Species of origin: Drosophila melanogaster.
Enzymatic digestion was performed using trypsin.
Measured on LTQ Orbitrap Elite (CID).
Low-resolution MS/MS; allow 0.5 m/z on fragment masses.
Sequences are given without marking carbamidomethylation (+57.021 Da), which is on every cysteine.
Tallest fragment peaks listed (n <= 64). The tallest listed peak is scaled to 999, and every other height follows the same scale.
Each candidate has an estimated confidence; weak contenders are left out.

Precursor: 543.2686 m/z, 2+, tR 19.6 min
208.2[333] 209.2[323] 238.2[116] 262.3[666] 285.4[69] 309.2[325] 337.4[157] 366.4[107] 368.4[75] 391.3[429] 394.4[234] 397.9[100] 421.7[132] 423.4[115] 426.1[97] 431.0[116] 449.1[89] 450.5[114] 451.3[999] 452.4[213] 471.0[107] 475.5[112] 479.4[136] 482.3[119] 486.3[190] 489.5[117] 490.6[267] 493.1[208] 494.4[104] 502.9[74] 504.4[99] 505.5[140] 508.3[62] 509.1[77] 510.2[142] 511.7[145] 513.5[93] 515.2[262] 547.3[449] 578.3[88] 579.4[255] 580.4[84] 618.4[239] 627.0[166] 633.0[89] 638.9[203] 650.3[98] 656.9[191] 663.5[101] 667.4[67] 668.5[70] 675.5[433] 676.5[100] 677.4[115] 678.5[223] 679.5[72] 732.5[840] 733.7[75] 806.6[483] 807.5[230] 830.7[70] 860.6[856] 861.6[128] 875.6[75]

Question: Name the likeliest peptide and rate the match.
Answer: QPGAGGAGVESR
How sure: firm
Could also be: -

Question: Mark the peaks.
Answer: 208.2 = b2-18; 262.3 = y2; 337.4 = b4-17; 391.3 = y3; 431.0 = y10^2; 479.4 = y11^2; 547.3 = y5; 578.3 = b8-18; 579.4 = b8-17; 580.4 = b8-17 M+1; 618.4 = y6; 667.4 = a9; 675.5 = y7; 676.5 = y7 M+1; 678.5 = b9-17; 679.5 = b9-17 M+1; 732.5 = y8; 860.6 = y10; 861.6 = y10 M+1

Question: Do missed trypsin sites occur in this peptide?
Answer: The peptide contains none.

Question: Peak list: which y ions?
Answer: y2, y3, y5, y6, y7, y8, y10 and y11.